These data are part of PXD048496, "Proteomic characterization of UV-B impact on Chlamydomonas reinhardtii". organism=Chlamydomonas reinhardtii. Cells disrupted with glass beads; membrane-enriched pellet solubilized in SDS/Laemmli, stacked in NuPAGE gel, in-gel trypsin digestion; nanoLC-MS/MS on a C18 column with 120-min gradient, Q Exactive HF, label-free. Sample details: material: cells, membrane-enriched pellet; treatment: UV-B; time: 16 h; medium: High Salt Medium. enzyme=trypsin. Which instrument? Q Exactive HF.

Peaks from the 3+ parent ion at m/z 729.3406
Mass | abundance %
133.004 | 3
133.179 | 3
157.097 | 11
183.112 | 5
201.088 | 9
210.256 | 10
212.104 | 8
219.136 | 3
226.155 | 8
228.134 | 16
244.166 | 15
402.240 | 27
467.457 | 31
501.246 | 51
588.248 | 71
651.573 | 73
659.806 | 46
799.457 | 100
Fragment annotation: 244.166 y2 | 501.246 y4 | 799.457 y7 | 157.097 b2 | 228.134 b3 | 226.155 y2-H2O
Candidate peptides:
- VGAEEDGSGEGDGQVVAKPC[+57.0215]PK | 60%